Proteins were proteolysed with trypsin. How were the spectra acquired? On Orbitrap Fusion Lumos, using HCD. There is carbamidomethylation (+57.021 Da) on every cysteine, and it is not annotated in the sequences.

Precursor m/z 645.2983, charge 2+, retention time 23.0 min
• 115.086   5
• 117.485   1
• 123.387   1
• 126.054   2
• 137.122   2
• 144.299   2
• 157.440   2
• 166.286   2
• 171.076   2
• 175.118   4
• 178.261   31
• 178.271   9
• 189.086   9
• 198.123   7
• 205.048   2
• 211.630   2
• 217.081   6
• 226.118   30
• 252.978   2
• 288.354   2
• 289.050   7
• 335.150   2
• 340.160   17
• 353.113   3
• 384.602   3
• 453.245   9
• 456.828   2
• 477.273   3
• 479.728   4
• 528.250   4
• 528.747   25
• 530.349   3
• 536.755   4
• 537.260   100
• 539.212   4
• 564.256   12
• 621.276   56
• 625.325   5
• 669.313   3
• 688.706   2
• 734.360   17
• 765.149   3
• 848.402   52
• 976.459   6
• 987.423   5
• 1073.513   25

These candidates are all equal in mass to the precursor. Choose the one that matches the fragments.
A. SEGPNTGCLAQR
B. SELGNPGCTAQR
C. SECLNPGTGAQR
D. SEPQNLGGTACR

SEPQNLGGTACR, candidate D.

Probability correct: 0.99
Peaks accounted for:
537.260 y10++
621.276 y6+
848.402 y8+
226.118 PQ internal
528.747 y10-NH3++
1073.513 y10+
734.360 y7+
340.160 PQN internal
564.256 y5+
453.245 PQNL internal
189.086 a2+
198.123 PQ-CO internal
976.459 y9+
217.081 b2+
175.118 y1+
479.728 y9-H2O++
528.250 y10-H2O++
539.212 b5-NH3+
669.313 b6+
335.150 y2+